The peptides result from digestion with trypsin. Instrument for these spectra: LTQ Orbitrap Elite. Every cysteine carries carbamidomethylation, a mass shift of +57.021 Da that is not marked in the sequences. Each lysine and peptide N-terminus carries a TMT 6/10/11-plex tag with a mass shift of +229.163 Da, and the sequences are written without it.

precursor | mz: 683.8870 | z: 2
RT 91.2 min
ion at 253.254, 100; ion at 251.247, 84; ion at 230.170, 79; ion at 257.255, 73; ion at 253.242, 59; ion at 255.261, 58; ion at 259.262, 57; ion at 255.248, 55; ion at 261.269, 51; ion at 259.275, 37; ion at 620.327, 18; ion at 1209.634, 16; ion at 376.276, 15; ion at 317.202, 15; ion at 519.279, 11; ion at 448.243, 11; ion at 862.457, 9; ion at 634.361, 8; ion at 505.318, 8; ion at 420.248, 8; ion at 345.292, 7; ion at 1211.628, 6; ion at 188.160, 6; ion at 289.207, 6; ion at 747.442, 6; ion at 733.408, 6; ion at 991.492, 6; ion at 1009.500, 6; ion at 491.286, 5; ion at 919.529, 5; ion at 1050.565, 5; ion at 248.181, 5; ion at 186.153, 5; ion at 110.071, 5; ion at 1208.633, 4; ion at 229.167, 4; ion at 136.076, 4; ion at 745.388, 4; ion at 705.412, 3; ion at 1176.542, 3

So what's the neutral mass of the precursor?
1365.759 Da; that is (m/z − 1.00728) times 2.

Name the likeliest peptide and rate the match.
SMATLEEK
Certainty: almost certain

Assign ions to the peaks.
| m/z | ion |
|---|---|
| 230.170 | intact tag |
| 620.327 | b4 |
| 376.276 | y1 |
| 317.202 | b1 |
| 519.279 | b3 |
| 448.243 | b2 |
| 862.457 | b6 |
| 634.361 | y3 |
| 505.318 | y2 |
| 420.248 | a2 |
| 289.207 | a1 |
| 747.442 | y4 |
| 733.408 | b5 |
| 991.492 | b7 |
| 491.286 | a3 |
| 919.529 | y6 |
| 1050.565 | y7 |
| 705.412 | a5 |

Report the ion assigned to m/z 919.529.
What appears at m/z 919.529 is y6, namely the last 6 residues (ATLEEK), charge 1+.

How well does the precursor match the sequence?
m/z calculated: 683.8863. Resulting error: +1.1 ppm.

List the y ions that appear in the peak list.
y1, y2, y3, y4, y6 and y7.

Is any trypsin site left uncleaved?
It has none.